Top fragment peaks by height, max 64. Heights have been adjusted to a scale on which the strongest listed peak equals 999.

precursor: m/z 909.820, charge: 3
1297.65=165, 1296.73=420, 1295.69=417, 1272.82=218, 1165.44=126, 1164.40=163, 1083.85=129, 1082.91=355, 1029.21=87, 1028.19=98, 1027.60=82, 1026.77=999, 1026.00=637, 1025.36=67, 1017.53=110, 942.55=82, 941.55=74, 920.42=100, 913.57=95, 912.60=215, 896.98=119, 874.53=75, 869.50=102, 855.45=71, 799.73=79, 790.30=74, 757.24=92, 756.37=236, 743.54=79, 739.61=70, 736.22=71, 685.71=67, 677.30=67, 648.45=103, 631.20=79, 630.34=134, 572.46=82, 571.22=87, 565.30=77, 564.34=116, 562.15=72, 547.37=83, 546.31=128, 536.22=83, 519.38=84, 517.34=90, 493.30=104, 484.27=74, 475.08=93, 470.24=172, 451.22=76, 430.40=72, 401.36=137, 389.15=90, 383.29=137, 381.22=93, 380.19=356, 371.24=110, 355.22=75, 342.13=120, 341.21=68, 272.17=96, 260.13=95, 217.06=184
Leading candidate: AISEYLPDEQTGKPSSLPALLQELK, almost certain, 99%
Share of listed intensity explained: 42%; Bonds covered: 12 of 24
Peak identities: 260.13 -> y_2 | 272.17 -> b_3 | 371.24 -> y_3-H2O | 383.29 -> b_4-H2O | 389.15 -> y_3 | 401.36 -> b_4 | 517.34 -> y_4 | 536.22 -> a_5 | 546.31 -> b_5-H2O | 564.34 -> b_5 | 630.34 -> y_5 | 648.45 -> y_12^2 | 677.30 -> b_6 | 743.54 -> y_6 | 756.37 -> b_7-H2O or b_14-H2O^2 | 855.45 -> y_16^2 | 920.42 -> y_17^2 | 1026.00 -> y_19^2 | 1082.91 -> y_20^2 | 1164.40 -> y_21^2 | 1295.69 -> y_12 | 1296.73 -> y_12 iso1

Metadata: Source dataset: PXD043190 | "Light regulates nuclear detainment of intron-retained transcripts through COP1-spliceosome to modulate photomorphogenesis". The sample analysed here came from Arabidopsis thaliana. Recorded for this sample: genotype: DCS6 overexpression (YFP tag); treatment: immunoprecipitation bait DCS6 (YFP tag). Protein digestion was performed with trypsin. Which instrument and fragmentation? Orbitrap Fusion and HCD. Fragment masses are of low resolution, good to about 0.5 m/z.